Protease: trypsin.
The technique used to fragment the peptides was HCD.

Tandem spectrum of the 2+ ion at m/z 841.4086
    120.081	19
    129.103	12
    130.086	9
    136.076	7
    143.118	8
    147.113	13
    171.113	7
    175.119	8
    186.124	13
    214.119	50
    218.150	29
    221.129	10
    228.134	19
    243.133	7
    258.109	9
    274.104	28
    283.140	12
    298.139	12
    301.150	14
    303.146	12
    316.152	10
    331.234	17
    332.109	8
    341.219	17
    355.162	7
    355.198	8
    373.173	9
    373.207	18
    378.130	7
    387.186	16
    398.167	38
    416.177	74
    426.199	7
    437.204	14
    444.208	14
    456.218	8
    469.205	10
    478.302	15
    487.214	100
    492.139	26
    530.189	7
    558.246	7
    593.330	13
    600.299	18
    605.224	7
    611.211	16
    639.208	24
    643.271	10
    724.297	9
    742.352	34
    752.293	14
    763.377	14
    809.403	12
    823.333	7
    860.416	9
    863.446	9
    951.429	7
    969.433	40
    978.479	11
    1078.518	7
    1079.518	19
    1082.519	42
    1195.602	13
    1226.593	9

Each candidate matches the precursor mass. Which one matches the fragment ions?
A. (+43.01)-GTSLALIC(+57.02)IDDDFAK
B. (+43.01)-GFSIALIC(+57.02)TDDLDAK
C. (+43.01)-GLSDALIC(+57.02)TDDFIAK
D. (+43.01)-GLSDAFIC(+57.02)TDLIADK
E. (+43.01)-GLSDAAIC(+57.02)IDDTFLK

Candidate C: (+43.01)-GLSDALIC(+57.02)TDDFIAK. b and y ion matches: 2 for A, 3 for B, 14 for C, 6 for D and 7 for E.

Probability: 99%
Identified fragments:
120.081  Imm-F
129.103  y1-H2O
130.086  y1-NH3
147.113  y1
186.124  a2
214.119  b2
218.150  y2
274.104  int. SDA
283.140  b3-H2O
298.139  int. LSD-H2O
301.150  b3
316.152  int. LSD
331.234  y3
332.109  int. TDD
378.130  int. DDF
387.186  int. LSDA
398.167  b4-H2O
416.177  b4
469.205  b5-H2O
478.302  y4
487.214  b5
492.139  int. C(+57.02)TDD
593.330  y5
600.299  b6
809.403  y7
951.429  y8-H2O
969.433  y8
1082.519  y9
1195.602  y10